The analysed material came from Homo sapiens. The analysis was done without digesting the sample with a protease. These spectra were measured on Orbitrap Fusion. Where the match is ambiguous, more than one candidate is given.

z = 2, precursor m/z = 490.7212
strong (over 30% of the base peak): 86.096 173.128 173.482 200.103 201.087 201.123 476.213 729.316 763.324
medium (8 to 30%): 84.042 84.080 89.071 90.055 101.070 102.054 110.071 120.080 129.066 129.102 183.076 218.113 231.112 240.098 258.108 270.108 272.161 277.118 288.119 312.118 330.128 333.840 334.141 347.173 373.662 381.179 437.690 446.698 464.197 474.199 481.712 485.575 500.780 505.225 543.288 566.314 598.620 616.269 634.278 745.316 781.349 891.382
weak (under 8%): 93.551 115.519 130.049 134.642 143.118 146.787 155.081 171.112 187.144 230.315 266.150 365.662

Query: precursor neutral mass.
Computed: 979.428 Da. Method: (m/z − 1.00728) × 2.

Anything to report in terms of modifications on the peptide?
Modifications to report: none.

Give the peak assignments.
90.055 -> y1+; 218.113 -> y2+; 505.225 -> y5+; 200.103 -> b2+; 347.173 -> b3+; 476.213 -> b4+; 634.278 -> b6+; 763.324 -> b7+; 891.382 -> b8+; 201.087 -> y2-NH3+; 330.128 -> y3-NH3+; 183.076 -> b2-NH3+; 616.269 -> b6-H2O+; 745.316 -> b7-H2O+; 481.712 -> precursor-H2O++; 240.098 -> internal-EQ-H2O; 258.108 -> internal-EQ; 270.108 -> internal-EGT-H2O; 277.118 -> internal-FE; 288.119 -> internal-EGT; 334.141 -> internal-FEG; 101.070 -> Q immonium; 102.054 -> E immonium; 120.080 -> F immonium

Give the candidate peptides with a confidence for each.
AQFEGTEQA
Est. probability: 99%

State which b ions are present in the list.
b2, b3, b4, b6, b7 and b8.

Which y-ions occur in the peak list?
y1, y2 and y5.